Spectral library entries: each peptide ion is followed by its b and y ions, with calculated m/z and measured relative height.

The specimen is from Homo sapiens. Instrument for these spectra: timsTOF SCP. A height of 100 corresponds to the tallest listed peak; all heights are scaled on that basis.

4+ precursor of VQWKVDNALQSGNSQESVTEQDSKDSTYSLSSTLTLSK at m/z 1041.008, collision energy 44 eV
347.229	33	y3
448.277	86	y4
471.246	100	b8(2+)
591.817	67	b10(2+)
650.853	77	y12(2+)
662.408	54	y6
749.440	53	y7
756.404	28	b6
828.410	93	b15(2+)
836.472	54	y8
892.932	33	b16(2+)
941.484	52	b8
1036.589	49	y10
1054.568	51	b9
1096.034	35	y20(2+)
1554.229	65	y29(2+)

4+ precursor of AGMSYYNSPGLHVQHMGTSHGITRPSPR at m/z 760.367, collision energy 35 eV
347.138	62	b4
442.259	60	y8(2+)
456.257	56	y4
510.202	54	b5
604.828	59	y11(2+)
633.339	50	y12(2+)
673.265	55	b6
753.346	100	b14(2+)
831.418	30	y15(2+)
874.340	56	b8
880.952	91	y16(2+)

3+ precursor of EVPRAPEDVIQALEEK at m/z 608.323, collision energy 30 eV
447.719	100	b8(2+)
465.269	37	y8(2+)
518.282	68	y4
589.319	79	y5
717.378	50	y6
797.925	94	y14(2+)
830.462	59	y7
894.432	66	b8
1106.584	38	b10

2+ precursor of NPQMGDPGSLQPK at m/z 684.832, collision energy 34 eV
471.202	62	b4
485.308	68	y4
572.340	67	y5
643.250	74	b6
726.414	80	y7
841.441	99	y8
884.357	90	b9
898.463	100	y9
997.441	61	b10
1029.503	33	y10
1125.499	95	b11

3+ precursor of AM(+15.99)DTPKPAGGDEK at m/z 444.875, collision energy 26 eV
337.161	100	y7(2+)
401.209	70	y8(2+)
435.154	63	b4
449.735	64	y9(2+)
505.225	18	y5
529.235	71	b11(2+)
557.772	78	y11(2+)
576.262	54	y6
631.290	71	y12(2+)
673.315	76	y7
757.355	47	b7

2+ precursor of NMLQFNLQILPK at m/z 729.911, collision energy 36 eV
244.166	68	y2
246.091	55	b2
357.250	43	y3
359.175	100	b3
470.334	29	y4
487.233	27	b4
598.392	10	y5
634.302	30	b5
711.476	30	y6
748.345	34	b6
825.519	53	y7
861.429	16	b7
972.588	25	y8
989.487	34	b8
1100.646	26	y9
1213.730	42	y10

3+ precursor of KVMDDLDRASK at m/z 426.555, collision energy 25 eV
345.201	29	y6(2+)
402.714	48	y7(2+)
460.228	52	y8(2+)
461.283	30	y4
474.238	26	b4
487.242	37	b8(2+)
522.761	29	b9(2+)
525.748	100	y9(2+)
566.277	48	b10(2+)
575.282	86	y10(2+)
576.310	31	y5
589.265	41	b5
689.394	5	y6
804.421	34	y7
919.448	20	y8
1050.488	22	y9

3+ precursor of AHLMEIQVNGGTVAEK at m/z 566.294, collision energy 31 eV
322.187	100	b3
331.179	46	y7(2+)
347.193	37	y3
348.181	19	b6(2+)
446.261	41	y4
453.228	43	b4
547.309	31	y5
582.270	78	b5
604.330	35	y6
661.352	38	y7
695.354	31	b6
823.413	53	b7